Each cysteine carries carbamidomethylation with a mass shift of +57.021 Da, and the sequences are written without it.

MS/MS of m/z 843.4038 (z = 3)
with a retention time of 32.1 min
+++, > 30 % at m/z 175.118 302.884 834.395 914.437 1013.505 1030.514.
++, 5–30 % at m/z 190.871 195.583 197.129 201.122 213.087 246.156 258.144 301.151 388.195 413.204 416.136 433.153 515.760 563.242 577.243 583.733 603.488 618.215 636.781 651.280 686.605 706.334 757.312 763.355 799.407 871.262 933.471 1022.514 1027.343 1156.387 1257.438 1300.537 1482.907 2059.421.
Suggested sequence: FN[+0.9840]DEHIPDSPFVVPVASLSDDAR - probable
PTMs: deamidation on N2
Calculated monoisotopic mass: 2527.1867 Da
Precursor mass error: +1.1 ppm
Protein match: Filamin-C (Flnc, Q8VHX6)
Residues whose order the peaks leave open: F1-I6, P7-P10, S17-L18, S19-D21
Peak assignments:
175.118,y1
197.129,internal VP
201.122,internal SL
213.087,internal PD
246.156,y2
258.144,internal VAS
413.204,internal IPDS
515.760,y10^2+
563.242,y5
577.243,b10^2+
757.312,b6
763.355,y7
834.395,y8
933.471,y9
1030.514,y10
1300.537,b11

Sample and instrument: The material is from Mus musculus. Experimental condition: genotype: wild type; treatment: anti-MCCA antibody pull-down. Digestion enzyme: trypsin. Instrument and fragmentation method: Q Exactive, HCD.